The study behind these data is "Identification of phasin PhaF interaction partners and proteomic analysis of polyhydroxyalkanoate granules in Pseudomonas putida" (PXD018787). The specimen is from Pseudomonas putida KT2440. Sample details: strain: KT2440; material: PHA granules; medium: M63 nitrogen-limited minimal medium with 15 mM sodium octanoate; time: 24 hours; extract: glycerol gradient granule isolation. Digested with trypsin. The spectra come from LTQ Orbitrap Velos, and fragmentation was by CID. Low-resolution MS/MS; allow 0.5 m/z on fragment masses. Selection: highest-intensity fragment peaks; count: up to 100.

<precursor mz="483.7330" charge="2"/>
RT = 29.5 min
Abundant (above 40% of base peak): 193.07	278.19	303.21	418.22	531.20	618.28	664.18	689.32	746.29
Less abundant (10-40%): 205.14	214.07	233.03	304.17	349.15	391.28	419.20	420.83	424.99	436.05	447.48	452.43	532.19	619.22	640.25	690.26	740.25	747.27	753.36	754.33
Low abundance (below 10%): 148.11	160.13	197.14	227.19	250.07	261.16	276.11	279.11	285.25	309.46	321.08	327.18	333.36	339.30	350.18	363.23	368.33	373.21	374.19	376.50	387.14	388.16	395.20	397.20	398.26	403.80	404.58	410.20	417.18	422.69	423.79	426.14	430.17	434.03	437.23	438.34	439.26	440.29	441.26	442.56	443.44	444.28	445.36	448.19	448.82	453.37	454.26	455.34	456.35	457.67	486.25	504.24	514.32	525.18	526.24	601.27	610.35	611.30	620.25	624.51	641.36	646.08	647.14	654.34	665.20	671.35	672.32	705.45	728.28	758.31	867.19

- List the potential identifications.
  (cam)-YGASLDQR
Estimated probability: 0.85

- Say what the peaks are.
  303.21 → y2 +QR
418.22 → y3 +D
531.20 → y4 +L
618.28 → y5 +S
689.32 → y6 +A
746.29 → y7 +G
278.19 → b2 +(cam)-YG
349.15 → b3 +A
436.05 → b4 +S
664.18 → b6 +LD
601.27 → y5-NH3
671.35 → y6-H2O
193.07 → a1
250.07 → a2
321.08 → a3
350.18 → b3 13C
419.20 → y3 13C
437.23 → b4 13C
532.19 → y4 13C
619.22 → y5 13C
665.20 → b6 13C
690.26 → y6 13C
747.27 → y7 13C

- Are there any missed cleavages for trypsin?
  None.